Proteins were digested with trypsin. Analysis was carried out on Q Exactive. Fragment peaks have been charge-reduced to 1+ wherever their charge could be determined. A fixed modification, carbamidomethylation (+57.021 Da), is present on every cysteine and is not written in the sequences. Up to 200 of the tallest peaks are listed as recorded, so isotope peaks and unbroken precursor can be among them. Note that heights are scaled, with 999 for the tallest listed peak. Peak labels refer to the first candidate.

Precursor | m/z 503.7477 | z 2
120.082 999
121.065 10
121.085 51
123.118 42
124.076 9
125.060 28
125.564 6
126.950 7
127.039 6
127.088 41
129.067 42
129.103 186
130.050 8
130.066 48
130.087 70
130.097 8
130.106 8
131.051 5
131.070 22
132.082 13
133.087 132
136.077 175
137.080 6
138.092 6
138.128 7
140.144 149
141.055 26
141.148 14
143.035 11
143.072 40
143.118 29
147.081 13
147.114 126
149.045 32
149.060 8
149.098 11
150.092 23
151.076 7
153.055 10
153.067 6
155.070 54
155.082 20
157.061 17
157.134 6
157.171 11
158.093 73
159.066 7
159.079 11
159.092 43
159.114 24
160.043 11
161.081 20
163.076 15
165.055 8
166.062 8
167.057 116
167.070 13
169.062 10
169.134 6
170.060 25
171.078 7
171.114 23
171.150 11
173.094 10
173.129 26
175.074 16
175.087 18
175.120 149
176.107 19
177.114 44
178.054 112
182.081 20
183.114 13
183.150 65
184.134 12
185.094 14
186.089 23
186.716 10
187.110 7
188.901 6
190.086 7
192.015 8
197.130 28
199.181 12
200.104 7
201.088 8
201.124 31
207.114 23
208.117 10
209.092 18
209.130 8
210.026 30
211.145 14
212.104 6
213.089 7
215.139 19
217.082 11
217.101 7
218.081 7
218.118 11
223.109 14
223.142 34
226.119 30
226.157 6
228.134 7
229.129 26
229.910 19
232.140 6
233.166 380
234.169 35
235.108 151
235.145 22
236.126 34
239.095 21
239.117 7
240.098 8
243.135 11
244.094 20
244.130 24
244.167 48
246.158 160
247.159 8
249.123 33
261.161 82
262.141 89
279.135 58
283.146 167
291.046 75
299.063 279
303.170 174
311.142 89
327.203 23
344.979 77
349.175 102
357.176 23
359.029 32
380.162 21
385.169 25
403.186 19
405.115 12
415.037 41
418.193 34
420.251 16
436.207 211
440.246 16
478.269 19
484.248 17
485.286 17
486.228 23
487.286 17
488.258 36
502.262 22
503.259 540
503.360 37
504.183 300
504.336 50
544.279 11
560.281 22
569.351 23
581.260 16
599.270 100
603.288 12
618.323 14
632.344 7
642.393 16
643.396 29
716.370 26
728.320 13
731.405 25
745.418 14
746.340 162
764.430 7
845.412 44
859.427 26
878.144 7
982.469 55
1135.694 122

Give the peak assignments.
120.08: imm. F
233.17: a2
436.21: y4
129.10: y1-H2O
136.08: imm. Y
746.34: y6
147.11: y1
349.18: y3
599.27: y5
262.14: y2
261.16: b2
130.09: y1-NH3
121.09: imm. F M+1
234.17: a2 M+1
418.19: y4-H2O
859.43: y7
244.13: y2-H2O
581.26: y5-H2O
137.08: imm. Y M+1

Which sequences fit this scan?
FIFYSSDK, 99%

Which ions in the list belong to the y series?
y1, y2, y3, y4, y5, y6 and y7.

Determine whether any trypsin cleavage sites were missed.
It has none.

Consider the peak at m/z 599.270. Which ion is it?
m/z 599.270 is y5: the last 5 residues (YSSDK), charge 1+.

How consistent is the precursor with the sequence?
The calculated m/z equals 503.7477; accordingly, the error equals +0.1 ppm.